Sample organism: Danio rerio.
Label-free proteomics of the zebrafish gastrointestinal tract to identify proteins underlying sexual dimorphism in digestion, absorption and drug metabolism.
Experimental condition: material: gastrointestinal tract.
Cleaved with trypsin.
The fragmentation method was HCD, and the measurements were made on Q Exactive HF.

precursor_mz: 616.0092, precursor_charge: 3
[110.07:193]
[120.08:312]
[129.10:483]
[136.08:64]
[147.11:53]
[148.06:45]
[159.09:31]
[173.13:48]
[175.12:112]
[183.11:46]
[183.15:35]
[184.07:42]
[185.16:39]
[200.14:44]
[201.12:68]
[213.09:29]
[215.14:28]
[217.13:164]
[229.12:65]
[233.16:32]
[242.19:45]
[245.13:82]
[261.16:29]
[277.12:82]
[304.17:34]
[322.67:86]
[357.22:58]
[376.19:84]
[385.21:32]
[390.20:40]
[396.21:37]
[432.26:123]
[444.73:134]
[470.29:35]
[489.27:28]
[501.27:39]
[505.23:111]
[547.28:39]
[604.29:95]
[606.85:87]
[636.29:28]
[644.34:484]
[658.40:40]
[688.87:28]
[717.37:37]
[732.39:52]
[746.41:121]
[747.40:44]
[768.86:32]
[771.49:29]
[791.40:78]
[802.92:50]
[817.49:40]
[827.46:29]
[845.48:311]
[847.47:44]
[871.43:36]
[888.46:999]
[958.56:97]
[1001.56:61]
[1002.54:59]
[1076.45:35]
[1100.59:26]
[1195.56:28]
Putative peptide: LKDLFEVIPFPDKER
Est. probability: 99%
Modifications: none
Elemental formula: C87H136N20O24
Calculated mass: 1845.0036 Da
Error: +1.2 ppm
Bonds covered: 11 of 14
Residues whose order the peaks leave open: L1-K2, F5-E6, K13-E14
Ions assigned: 175.12: y1 | 432.26: y3 | 547.28: y4 | 644.34: y5 | 322.67: y5²⁺ | 791.40: y6 | 396.21: y6²⁺ | 888.46: y7 | 444.73: y7²⁺ | 1001.56: y8 | 501.27: y8²⁺ | 1100.59: y9 | 688.87: y11²⁺ | 802.92: y13²⁺ | 242.19: b2 | 357.22: b3 | 470.29: b4 | 746.41: b6 | 845.48: b7 | 958.56: b8 | 871.43: y7-NH3 | 827.46: b7-H2O | 817.49: a7 | 201.12: DL-CO internal | 213.09: PD internal | 217.13: PF-CO internal | 229.12: DL internal | 233.16: LF-CO internal | 245.13: PF internal | 261.16: LF internal | 277.12: FE internal | 376.19: DLF internal | 390.20: LFE internal | 489.27: LFEV internal | 505.23: DLFE internal | 120.08: Imm-F